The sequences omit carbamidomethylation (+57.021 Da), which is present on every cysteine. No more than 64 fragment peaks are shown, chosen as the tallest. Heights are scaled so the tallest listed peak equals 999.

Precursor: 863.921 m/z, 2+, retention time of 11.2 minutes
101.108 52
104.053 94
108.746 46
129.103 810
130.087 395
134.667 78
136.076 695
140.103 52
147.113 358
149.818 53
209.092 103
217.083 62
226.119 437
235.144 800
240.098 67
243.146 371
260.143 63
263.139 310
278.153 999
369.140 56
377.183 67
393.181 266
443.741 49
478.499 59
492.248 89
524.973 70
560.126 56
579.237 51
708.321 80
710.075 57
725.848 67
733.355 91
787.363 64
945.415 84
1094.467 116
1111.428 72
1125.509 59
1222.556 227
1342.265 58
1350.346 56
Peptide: YVNKKEQESEVDMK (prob. 99%)
Precursor neutral mass: 1725.827 Da
Order not shown by the fragments: Y1-V2, E6-E8, S9-E10
Fragment matches:
101.108 52 imm K
104.053 94 imm M
108.746 46 n/a
129.103 810 y1-18
130.087 395 y1-17
134.667 78 n/a
136.076 695 imm Y
140.103 52 n/a
147.113 358 y1
149.818 53 n/a
209.092 103 n/a
217.083 62 ES internal
226.119 437 n/a
235.144 800 a2
240.098 67 n/a
243.146 371 NK internal
260.143 63 y2-18
263.139 310 b2
278.153 999 y2
369.140 56 n/a
377.183 67 b3
393.181 266 y3
443.741 49 n/a
478.499 59 n/a
492.248 89 y4
524.973 70 n/a
560.126 56 n/a
579.237 51 n/a
708.321 80 y6
710.075 57 n/a
725.848 67 n/a
733.355 91 n/a
787.363 64 n/a
945.415 84 n/a
1094.467 116 y9
1111.428 72 n/a
1125.509 59 n/a
1222.556 227 y10
1342.265 58 n/a
1350.346 56 n/a

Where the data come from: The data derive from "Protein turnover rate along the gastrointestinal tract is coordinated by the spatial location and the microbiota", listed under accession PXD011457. Source species: Mus musculus. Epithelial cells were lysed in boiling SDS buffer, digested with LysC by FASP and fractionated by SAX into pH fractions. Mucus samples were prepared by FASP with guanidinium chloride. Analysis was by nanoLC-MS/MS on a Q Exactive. Fragmentation by HCD.